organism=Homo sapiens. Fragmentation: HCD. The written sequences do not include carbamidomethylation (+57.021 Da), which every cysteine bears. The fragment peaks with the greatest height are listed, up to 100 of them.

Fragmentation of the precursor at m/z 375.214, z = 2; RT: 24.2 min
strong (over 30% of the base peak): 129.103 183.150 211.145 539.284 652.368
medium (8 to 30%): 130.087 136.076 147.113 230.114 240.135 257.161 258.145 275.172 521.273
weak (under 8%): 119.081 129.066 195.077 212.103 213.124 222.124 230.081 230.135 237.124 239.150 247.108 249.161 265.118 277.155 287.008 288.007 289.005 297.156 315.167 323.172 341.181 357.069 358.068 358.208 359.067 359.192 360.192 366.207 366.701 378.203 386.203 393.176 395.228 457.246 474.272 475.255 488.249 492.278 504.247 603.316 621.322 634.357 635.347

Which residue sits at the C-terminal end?
Lysine, i.e. K.

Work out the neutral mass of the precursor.
748.413 Da, found by subtracting 1.00728 from the m/z and multiplying the difference by 2.

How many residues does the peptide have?
Number of residues: 6.

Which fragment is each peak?
147.113 -> y1 +K, 275.172 -> y2 +Q, 539.284 -> y4 +YT, 652.368 -> y5 +L, 211.145 -> b2 +PL, 475.255 -> b4 +YT, 603.316 -> b5 +Q, 129.103 -> y1-H2O, 130.087 -> y1-NH3, 257.161 -> y2-H2O, 258.145 -> y2-NH3, 358.208 -> y3-H2O, 359.192 -> y3-NH3, 521.273 -> y4-H2O, 634.357 -> y5-H2O, 635.347 -> y5-NH3, 457.246 -> b4-H2O, 183.150 -> a2, 366.207 -> precursor-H2O^2, 366.701 -> precursor-NH3^2, 212.103 -> int(TQ-H2O), 230.114 -> int(TQ), 237.124 -> int(YT-CO), 247.108 -> int(YT-H2O), 249.161 -> int(LY-CO), 265.118 -> int(YT), 277.155 -> int(LY), 360.192 -> int(LYT-H2O), 378.203 -> int(LYT), 393.176 -> int(YTQ), 136.076 -> imm(Y)

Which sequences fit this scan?
PLYTQK, probable

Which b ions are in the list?
b2, b4 and b5.

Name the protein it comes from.
Tudor-interacting repair regulator protein (NUDT16L1, Q9BRJ7), residues 146 to 151.

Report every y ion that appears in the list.
y1, y2, y4 and y5.

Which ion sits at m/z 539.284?
The peak at m/z 539.284 is assigned to y4, which represents the last 4 residues (YTQK), charge 1+.